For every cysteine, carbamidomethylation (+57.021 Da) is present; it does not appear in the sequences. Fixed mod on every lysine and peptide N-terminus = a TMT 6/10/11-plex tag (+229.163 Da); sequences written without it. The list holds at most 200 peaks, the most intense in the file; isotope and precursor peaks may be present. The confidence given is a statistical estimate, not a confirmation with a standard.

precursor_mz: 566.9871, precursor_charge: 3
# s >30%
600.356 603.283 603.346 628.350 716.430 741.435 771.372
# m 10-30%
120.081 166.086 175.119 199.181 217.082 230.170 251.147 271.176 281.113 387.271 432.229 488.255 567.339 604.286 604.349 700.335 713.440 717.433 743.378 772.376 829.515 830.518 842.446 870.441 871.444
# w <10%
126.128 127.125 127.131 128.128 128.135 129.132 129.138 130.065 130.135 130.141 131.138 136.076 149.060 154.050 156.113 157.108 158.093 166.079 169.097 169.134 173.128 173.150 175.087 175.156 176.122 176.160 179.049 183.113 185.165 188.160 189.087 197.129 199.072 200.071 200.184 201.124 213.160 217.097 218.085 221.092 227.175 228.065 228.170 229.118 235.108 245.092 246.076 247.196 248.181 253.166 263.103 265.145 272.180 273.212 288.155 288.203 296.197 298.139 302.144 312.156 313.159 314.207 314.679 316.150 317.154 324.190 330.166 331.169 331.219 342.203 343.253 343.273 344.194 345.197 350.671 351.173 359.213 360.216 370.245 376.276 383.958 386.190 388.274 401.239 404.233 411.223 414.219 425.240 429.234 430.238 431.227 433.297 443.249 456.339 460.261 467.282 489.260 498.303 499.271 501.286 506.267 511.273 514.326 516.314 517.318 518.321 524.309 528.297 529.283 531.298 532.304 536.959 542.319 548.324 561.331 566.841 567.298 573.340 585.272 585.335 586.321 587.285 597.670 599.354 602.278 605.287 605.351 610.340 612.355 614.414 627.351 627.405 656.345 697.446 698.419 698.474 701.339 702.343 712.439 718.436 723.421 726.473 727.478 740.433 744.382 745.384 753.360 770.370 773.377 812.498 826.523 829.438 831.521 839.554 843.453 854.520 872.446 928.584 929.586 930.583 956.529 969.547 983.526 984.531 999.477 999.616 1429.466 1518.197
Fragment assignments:
ion	m/z
y1	175.12
y2	288.20
y3	387.27
y4	516.31
y5	603.35
y6	716.43
y7	829.52
y8	928.58
y9	999.62
b1	359.21
b2	488.26
b3	603.28
b4	700.34
b5	771.37
b6	870.44
b7	983.53
y1-H2O	157.11
y1-NH3	158.09
y2-NH3	271.18
y3-NH3	370.25
y4-H2O	498.30
y5-H2O	585.34
y5-NH3	586.32
y6-H2O	698.42
b3-H2O	585.27
b5-H2O	753.36
a1	331.22
a2	460.26
a5	743.38
a6	842.45
int(PA)	169.10
int(IS-CO)	173.13
int(IS-H2O)	183.11
int(VL-CO)	185.17
int(SE-CO)	189.09
int(SE-H2O)	199.07
int(LI-CO)	199.18
int(IS)	201.12
int(VL)	213.16
int(SE)	217.08
int(LI)	227.18
int(EV)	229.12
int(LIS-H2O)	296.20
int(SEV-H2O)	298.14
int(ISE-H2O)	312.16
int(LIS)	314.21
int(SEV)	316.15
int(EVL-H2O)	324.19
int(ISE)	330.17
int(EVL)	342.20
int(ISEV)	429.23
int(LISE)	443.25
whole tag	230.17
tag reporter	126.13
tag reporter	127.13
tag reporter	127.13
tag reporter	128.13
tag reporter	128.14
tag reporter	129.13
tag reporter	129.14
tag reporter	130.14
tag reporter	130.14
tag reporter	131.14
y1 13C	176.12
int(LI-CO) 13C	200.18
int(SE) 13C	218.09
y2-NH3 13C	272.18
int(ISE-H2O) 13C	313.16
int(SEV) 13C	317.15
int(ISE) 13C	331.17
b1 13C	360.22
y3 13C	388.27
int(ISEV) 13C	430.24
b2 13C	489.26
y4 13C	517.32
y4 13C2	518.32
b3 13C	604.29
y5 13C	604.35
b3 13C2	605.29
y5 13C2	605.35
b4 13C	701.34
b4 13C2	702.34
y6 13C	717.43
y6 13C2	718.44
a5 13C	744.38
a5 13C2	745.38
b5 13C	772.38
b5 13C2	773.38
y7 13C	830.52
y7 13C2	831.52
a6 13C	843.45
b6 13C	871.44
b6 13C2	872.45
y8 13C	929.59
y8 13C2	930.58
b7 13C	984.53
Rank 1: EEDPAVLISEVLR, confident, 99%
Calculated mass: 1697.9403 Da
Precursor error: -0.5 ppm
Share of listed intensity explained: 61%
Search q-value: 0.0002
Organism: Homo sapiens
Order not fixed by the main ion series: none

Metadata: The specimen is from Homo sapiens. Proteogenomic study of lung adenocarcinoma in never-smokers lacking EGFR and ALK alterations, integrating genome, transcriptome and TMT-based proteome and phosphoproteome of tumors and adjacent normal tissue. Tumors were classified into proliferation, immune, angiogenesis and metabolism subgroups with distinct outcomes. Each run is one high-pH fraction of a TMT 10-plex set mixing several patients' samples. Sample conditions: material: lung tissue; clinical group: never-smoker lung adenocarcinoma without EGFR or ALK alteration; extract: tryptic peptides, high-pH reversed-phase fraction, global proteome; fraction: 24. Digested with trypsin. Instrument: Q Exactive (fragmentation by HCD).